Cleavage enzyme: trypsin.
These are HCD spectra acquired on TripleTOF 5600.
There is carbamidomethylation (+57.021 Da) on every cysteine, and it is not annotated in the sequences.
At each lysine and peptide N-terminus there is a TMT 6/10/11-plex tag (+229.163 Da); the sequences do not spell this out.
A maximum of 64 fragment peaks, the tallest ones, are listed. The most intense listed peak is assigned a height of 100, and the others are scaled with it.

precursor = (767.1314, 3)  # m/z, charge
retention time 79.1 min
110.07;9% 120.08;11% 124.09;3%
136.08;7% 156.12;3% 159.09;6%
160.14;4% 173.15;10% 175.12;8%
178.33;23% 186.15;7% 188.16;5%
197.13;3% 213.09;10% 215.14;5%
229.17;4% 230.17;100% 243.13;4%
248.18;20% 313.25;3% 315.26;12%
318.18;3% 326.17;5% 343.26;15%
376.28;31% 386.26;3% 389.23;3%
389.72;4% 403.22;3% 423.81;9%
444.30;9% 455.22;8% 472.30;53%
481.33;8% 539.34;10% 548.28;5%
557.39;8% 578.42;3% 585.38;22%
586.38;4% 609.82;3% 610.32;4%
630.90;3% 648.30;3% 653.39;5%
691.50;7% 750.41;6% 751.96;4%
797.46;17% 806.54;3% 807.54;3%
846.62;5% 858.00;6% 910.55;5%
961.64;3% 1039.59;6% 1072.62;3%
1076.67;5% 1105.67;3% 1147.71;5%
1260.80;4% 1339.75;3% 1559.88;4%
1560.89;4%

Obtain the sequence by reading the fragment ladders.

The precursor at m/z 767.1314, charge 3+, has a neutral mass of 2298.372 Da.

y-ion ladder, read starting at the C-terminus, from H2O plus a proton (19.018):
y1 376.28: +357.26 = K(+229.16)
y3 846.62: +470.34 = a gap (could be K(+229.16) + L/I, in either order)
y4 961.64: +115.02 = D
y5 1076.67: +115.03 = D
y6 1147.71: +71.04 = A
y7 1260.80: +113.09 = L/I
The last y ion falls 1038.58 short of MH+, which corresponds to an unread stretch

b ladder as read from the N-terminus, with a proton (1.007) as the base:
b1 343.26: +342.25 = L/I with the terminal +229.16
b2 472.30: +129.04 = E
b3 585.38: +113.08 = L/I
b5 797.46: +212.08 = a gap (could be D + P, in either order)
b6 910.55: +113.09 = L/I
b7 1039.59: +129.04 = E

What the steps support is LEL(212.08 Da)LELADD(470.34 Da)K; they leave the rest open. Any L could be I.

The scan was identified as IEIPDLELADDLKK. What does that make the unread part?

212.08 = PD (calculated 212.080)
470.34 = LK[TMT6plex] (calculated 470.342)
Its calculated mass is 2298.365 Da, and the precursor gives 2298.372.

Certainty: 99%
Marked peaks: 230.17 = intact tag, 315.26 = a1+, 326.17 = internal-IPD, 343.26 = b1+, 376.28 = y1+, 423.81 = y3++, 444.30 = a2+, 455.22 = internal-EIPD, 472.30 = b2+, 481.33 = y4++, 557.39 = a3+, 585.38 = b3+, 586.38 = internal-DLK, 630.90 = y7++, 751.96 = y9++, 797.46 = b5+, 846.62 = y3+, 858.00 = y11++, 910.55 = b6+, 961.64 = y4+, 1039.59 = b7+, 1076.67 = y5+, 1147.71 = y6+, 1260.80 = y7+